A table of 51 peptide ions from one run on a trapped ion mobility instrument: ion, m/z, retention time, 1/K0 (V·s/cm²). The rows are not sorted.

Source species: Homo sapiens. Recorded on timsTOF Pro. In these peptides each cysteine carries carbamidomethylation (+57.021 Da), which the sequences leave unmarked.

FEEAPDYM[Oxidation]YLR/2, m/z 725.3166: 52.4 min, 1/K0 0.997
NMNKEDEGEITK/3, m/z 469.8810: 17.4 min, 1/K0 0.785
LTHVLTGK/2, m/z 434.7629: 16.2 min, 1/K0 0.783
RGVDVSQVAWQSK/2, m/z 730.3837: 39.3 min, 1/K0 0.994
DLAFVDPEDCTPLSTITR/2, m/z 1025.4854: 86.8 min, 1/K0 1.156
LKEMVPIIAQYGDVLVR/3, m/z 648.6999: 81.7 min, 1/K0 0.866
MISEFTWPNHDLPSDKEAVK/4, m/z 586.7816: 58.3 min, 1/K0 0.857
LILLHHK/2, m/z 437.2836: 18.4 min, 1/K0 0.831
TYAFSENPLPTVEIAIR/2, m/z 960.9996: 85.2 min, 1/K0 1.151
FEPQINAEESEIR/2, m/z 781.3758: 50.0 min, 1/K0 1.032
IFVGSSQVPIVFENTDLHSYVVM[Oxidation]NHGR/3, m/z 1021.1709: 76.2 min, 1/K0 1.196
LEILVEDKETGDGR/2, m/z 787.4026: 42.9 min, 1/K0 1.058
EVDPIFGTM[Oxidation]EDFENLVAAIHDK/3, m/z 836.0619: 99.8 min, 1/K0 1.047
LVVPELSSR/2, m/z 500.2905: 50.5 min, 1/K0 0.828
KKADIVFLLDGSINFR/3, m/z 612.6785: 76.0 min, 1/K0 0.854
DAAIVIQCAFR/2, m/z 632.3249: 64.4 min, 1/K0 0.932
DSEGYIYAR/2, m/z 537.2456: 34.9 min, 1/K0 0.865
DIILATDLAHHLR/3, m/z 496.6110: 60.1 min, 1/K0 0.806
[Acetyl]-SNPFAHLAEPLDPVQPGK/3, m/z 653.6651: 81.3 min, 1/K0 0.907
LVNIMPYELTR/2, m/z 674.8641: 70.5 min, 1/K0 0.960
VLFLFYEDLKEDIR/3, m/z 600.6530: 87.1 min, 1/K0 0.833
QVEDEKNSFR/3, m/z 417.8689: 17.7 min, 1/K0 0.777
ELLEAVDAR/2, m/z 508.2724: 44.0 min, 1/K0 0.848
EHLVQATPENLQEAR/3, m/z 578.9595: 36.7 min, 1/K0 0.821
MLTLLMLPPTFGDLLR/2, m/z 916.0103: 110.3 min, 1/K0 1.129
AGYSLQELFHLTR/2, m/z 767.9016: 77.1 min, 1/K0 1.064
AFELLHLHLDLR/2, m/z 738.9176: 76.2 min, 1/K0 1.074
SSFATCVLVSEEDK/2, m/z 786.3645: 54.3 min, 1/K0 1.042
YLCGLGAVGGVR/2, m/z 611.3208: 52.3 min, 1/K0 0.932
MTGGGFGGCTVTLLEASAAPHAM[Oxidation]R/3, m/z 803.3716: 65.1 min, 1/K0 1.042
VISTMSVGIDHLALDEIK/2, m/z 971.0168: 75.5 min, 1/K0 1.264
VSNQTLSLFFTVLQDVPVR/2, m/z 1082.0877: 108.9 min, 1/K0 1.218
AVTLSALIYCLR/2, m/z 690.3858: 88.0 min, 1/K0 1.033
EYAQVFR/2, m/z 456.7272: 35.1 min, 1/K0 0.801
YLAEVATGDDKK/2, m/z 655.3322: 25.9 min, 1/K0 0.972
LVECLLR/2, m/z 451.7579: 46.7 min, 1/K0 0.810
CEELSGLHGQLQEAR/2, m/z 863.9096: 38.2 min, 1/K0 1.090
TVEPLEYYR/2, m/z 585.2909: 47.5 min, 1/K0 0.889
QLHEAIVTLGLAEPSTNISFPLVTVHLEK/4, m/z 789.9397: 93.4 min, 1/K0 1.037
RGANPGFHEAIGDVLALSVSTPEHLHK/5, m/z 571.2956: 66.6 min, 1/K0 0.857
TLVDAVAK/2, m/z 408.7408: 33.7 min, 1/K0 0.775
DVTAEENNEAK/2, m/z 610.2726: 17.7 min, 1/K0 0.892
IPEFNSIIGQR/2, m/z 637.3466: 62.9 min, 1/K0 0.928
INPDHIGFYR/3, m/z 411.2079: 41.6 min, 1/K0 0.789
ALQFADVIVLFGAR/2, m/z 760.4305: 103.4 min, 1/K0 1.024
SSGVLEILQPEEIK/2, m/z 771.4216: 75.1 min, 1/K0 1.007
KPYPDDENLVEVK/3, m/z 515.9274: 40.6 min, 1/K0 0.810
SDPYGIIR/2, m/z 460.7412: 41.8 min, 1/K0 0.809
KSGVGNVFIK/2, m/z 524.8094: 29.8 min, 1/K0 0.881
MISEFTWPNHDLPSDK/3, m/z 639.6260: 62.5 min, 1/K0 0.879
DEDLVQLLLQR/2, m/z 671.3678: 94.4 min, 1/K0 0.952